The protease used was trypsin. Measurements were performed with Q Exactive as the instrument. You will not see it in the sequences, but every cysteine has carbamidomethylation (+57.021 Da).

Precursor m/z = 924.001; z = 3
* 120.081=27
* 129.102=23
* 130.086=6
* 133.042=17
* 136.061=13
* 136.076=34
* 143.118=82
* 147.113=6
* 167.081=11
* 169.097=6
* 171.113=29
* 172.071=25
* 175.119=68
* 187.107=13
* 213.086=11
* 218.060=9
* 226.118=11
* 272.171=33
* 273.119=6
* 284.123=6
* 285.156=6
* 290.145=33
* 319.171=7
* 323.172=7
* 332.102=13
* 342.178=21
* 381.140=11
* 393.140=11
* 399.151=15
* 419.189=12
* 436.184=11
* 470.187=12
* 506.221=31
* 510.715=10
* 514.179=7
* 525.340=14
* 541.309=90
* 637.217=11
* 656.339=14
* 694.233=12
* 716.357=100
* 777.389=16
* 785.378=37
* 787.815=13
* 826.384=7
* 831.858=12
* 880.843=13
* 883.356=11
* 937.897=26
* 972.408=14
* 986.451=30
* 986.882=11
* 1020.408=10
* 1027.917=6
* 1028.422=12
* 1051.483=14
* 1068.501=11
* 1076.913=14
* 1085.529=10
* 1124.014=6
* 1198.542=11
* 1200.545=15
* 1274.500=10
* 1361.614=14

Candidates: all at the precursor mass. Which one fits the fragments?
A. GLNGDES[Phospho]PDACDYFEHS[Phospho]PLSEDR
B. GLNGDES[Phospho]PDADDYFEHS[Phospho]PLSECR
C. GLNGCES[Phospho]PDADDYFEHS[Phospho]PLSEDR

Answer: C (GLNGCES[Phospho]PDADDYFEHS[Phospho]PLSEDR).

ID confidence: confident
Assignments:
120.081	F immonium
133.042	C(cam) immonium
136.076	Y immonium
143.118	a2
171.113	b2
172.071	internal NG
175.119	y1
213.086	internal PD
218.060	internal GC
273.119	y2-NH3
284.123	internal PDA
285.156	b3
290.145	y2
332.102	internal NGC
342.178	b4
399.151	internal PDAD
419.189	y3
506.221	y4
510.715	y8++
514.179	internal PDADD
716.357	y6
785.378	y7-H3PO4
787.815	y12++
831.858	y14-H3PO4++
880.843	y14++
883.356	y7
937.897	y16-H3PO4++
986.882	y16++
1020.408	y8
1051.483	y9-H3PO4
1198.542	y10-H3PO4
1361.614	y11-H3PO4